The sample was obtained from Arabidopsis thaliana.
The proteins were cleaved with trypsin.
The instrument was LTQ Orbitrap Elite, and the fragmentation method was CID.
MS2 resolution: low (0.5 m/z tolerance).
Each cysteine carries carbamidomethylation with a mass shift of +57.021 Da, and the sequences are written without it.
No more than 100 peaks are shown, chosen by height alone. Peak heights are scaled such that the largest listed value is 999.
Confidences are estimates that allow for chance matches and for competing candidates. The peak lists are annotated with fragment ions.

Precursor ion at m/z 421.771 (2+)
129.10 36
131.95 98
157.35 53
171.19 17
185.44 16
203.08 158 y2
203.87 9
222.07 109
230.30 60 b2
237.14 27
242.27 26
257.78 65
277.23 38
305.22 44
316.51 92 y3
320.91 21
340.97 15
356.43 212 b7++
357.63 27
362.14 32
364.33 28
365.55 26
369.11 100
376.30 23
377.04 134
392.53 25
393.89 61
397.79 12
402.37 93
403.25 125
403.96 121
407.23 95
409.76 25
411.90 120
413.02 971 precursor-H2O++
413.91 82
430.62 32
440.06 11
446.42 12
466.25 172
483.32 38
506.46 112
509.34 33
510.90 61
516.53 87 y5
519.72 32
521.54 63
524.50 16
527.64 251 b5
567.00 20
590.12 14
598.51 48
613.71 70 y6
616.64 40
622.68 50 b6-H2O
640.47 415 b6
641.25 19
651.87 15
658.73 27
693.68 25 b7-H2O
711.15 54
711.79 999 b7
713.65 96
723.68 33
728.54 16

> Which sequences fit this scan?
KTPSILAL
Estimated probability: 0.98

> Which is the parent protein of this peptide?
Transketolase-1, chloroplastic (TKL-1, Q8RWV0), residues 589 to 596 (shared; other genes: 1).

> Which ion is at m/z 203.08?
At m/z 203.08 the ion is y2, which denotes the last 2 residues (AL), charge 1+.

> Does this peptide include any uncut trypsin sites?
The enzyme failed to cut after K1, giving a count of 1.